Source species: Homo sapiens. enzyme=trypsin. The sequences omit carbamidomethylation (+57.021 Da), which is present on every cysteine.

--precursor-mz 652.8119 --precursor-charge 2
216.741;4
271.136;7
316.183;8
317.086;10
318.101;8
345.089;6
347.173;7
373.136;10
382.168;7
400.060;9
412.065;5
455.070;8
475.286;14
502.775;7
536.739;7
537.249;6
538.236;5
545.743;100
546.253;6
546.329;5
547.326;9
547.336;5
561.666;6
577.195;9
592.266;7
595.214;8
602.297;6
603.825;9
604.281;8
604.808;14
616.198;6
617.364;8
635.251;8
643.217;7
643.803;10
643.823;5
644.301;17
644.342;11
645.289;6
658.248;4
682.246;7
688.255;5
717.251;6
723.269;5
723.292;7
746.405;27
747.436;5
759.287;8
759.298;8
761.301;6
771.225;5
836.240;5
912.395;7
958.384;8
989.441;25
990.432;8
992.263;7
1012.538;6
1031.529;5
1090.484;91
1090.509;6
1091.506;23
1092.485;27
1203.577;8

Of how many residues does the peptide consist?
A total of 11 residues.

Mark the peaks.
ion	m/z
y4	475.29
y5 +A	546.33
y6 +A	617.36
y7 +E	746.41
y8 +Y[Phospho]	989.44
y9 +T	1090.48
y9^2	545.74
y10 +I	1203.58
y10^2	602.30
b3 +TIT	316.18
b5 +Y[Phospho]E	688.26
b6 +A	759.30
b8 +AQ	958.38
y9-H2O^2	536.74
precursor-H3PO4^2	603.83
precursor-H2O^2	643.80
precursor-NH3^2	644.30

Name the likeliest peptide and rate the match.
TITY[Phospho]EAAQTVK - 99%